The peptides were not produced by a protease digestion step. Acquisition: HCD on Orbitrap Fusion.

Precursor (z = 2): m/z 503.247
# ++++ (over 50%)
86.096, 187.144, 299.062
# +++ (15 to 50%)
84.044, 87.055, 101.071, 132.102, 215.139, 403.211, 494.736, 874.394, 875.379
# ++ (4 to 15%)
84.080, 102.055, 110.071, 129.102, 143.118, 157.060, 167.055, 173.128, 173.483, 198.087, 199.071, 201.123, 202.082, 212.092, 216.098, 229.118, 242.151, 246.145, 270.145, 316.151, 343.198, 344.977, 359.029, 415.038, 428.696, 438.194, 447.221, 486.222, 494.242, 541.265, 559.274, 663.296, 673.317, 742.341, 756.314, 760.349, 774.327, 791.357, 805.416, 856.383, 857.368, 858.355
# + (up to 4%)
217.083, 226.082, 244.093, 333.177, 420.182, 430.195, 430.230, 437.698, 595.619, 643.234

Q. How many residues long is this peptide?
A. A total of 9 residues.

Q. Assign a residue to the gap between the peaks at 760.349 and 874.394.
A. The gap comes to 114.045. The residue that fits is asparagine (N), residue mass 114.043.

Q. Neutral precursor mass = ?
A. The expression (m/z − 1.00728) × 2 evaluates to 1004.479 Da.

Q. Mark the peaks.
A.
| m/z | ion |
|---|---|
| 132.102 | y1 |
| 246.145 | y2 |
| 333.177 | y3 |
| 447.221 | y4 |
| 663.296 | y6 |
| 791.357 | y7 |
| 215.139 | b2 |
| 343.198 | b3 |
| 430.230 | b4 |
| 559.274 | b5 |
| 673.317 | b6 |
| 760.349 | b7 |
| 874.394 | b8 |
| 229.118 | y2-NH3 |
| 316.151 | y3-NH3 |
| 430.195 | y4-NH3 |
| 774.327 | y7-NH3 |
| 541.265 | b5-H2O |
| 742.341 | b7-H2O |
| 856.383 | b8-H2O |
| 857.368 | b8-NH3 |
| 187.144 | a2 |
| 494.242 | precursor-H2O^2 |
| 494.736 | precursor-NH3^2 |
| 198.087 | QS-H2O internal |
| 199.071 | SE-H2O internal |
| 202.082 | NS internal |
| 216.098 | QS internal |
| 217.083 | SE internal |
| 226.082 | EN-H2O internal |
| 242.151 | LQ internal |
| 244.093 | EN internal |
| 84.044 | imm. E-H2O |
| 86.096 | imm. L/I |
| 87.055 | imm. N |
| 101.071 | imm. Q |
| 102.055 | imm. E |

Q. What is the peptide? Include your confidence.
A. TLQSENSNL
Certainty: confident, 99%

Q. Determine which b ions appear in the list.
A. b2, b3, b4, b5, b6, b7 and b8.

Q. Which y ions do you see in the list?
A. y1, y2, y3, y4, y6 and y7.